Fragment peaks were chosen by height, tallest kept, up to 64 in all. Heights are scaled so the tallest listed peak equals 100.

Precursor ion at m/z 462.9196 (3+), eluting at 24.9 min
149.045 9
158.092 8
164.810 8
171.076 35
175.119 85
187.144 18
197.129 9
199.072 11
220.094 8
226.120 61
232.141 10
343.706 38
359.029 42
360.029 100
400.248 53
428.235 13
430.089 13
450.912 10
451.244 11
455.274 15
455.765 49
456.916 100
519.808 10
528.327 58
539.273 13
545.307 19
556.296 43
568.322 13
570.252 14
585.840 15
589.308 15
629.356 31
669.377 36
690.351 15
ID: ESDKQILQNRR - 99%
Modified residues: none | Monoisotopic mass: 1385.7375 Da | Cleavages seen: 6 of 10 | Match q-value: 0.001 | Protein's organism: Equus caballus | Order taken from the database: K4-Q5, L7-R10
Peak identities:
* 158.092 = y(1)-NH3
* 175.119 = y(1)
* 199.072 = b(2)-H2O
* 343.706 = y(5)²⁺
* 400.248 = y(6)²⁺
* 428.235 = y(3)-NH3
* 455.765 = y(7)-NH3²⁺
* 456.916 = parent-H2O³⁺
* 519.808 = y(8)-NH3²⁺
* 528.327 = y(8)²⁺
* 556.296 = y(4)-NH3
* 570.252 = b(5)-H2O
* 585.840 = y(9)²⁺
* 629.356 = y(10)²⁺
* 669.377 = y(5)-NH3

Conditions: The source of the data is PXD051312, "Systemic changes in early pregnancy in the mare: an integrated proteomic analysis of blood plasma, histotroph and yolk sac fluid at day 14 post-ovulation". In terms of species, the sample is from Equus caballus. The study examines systemic proteome changes in early equine pregnancy by comparing blood plasma from pregnant and non-pregnant Thoroughbred mares at day 14 after ovulation. Plasma results were aligned with proteomes of uterine fluid (histotroph) and conceptus yolk sac fluid from 14-day pregnant mares. The digesting enzyme was trypsin. The fragmentation method was HCD.